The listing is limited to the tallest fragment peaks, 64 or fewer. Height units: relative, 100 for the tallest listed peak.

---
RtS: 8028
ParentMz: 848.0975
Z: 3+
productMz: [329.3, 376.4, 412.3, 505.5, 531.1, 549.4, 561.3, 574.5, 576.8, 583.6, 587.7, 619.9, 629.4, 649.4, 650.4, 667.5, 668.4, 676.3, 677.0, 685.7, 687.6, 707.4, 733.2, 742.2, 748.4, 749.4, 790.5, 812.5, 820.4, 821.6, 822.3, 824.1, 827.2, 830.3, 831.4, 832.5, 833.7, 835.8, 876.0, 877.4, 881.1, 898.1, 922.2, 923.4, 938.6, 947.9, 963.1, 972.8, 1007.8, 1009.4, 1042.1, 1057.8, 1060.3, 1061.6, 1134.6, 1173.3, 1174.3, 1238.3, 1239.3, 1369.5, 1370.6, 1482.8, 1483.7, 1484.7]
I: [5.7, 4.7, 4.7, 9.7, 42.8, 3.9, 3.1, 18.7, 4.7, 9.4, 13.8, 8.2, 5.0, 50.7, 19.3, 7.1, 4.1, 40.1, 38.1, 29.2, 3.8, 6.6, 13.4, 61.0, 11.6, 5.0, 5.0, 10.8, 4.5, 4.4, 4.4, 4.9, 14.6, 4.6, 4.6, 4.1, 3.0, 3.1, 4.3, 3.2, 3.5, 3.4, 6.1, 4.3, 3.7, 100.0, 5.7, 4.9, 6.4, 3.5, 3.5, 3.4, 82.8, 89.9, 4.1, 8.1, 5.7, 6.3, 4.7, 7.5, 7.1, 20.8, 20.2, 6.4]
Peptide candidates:
#1 [+229.1629]-VGYGTSQSC[+57.0215]SLLPSQVPFETR, probability 99%
Molecular formula: C108[13C]4H177N28[15N]O36S; Calculated monoisotopic mass: 2541.2736 Da; Error: -1.2 ppm; Protein: Phosphatidylinositol-3,5-bisphosphate 3-phosphatase MTMR3 (MTMR3, Q13615); Protein's organism: Homo sapiens; Measured neutral mass: 2541.271 Da; Order not fixed by the main ion series: G2-Y3, G4-T5, S6-Q7, S10-L11, S14-Q15, P17-R21
Labelled peaks: 329.3 [b1]; 505.5 [b8^2]; 531.1 [y9^2 or b3-H2O]; 549.4 [b3]; 587.7 [y10^2]; 619.9 [b10-H2O^2]; 649.4 [y5]; 650.4 [y5 M+1]; 676.3 [b11-H2O^2]; 685.7 [b11^2]; 687.6 [y12^2]; 707.4 [b5]; 733.2 [b12-H2O^2 or b12-NH3^2]; 742.2 [b12^2]; 748.4 [y6]; 749.4 [y6 M+1]; 790.5 [b13^2]; 898.1 [b15^2]; 922.2 [b7]; 923.4 [b7 M+1]; 938.6 [b16-H2O^2]; 947.9 [b16^2]; 1009.4 [b8]; 1060.3 [y9]; 1173.3 [y10]; 1174.3 [y10 M+1]; 1369.5 [b11]; 1370.6 [b11 M+1]; 1482.8 [b12]; 1483.7 [b12 M+1]

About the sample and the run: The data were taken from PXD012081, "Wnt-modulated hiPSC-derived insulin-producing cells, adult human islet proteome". Origin (species): Homo sapiens. Conditions of this sample: run type: fraction series; material: hiPSC-derived pancreatic endocrine cells and adult pancreatic islets (mixed in TMT pool); extract: basic pH reversed-phase peptide fraction. Peptides were produced with trypsin as the protease. These are CID spectra acquired on Orbitrap Fusion. The fragment scans are low resolution (about ±0.5 m/z).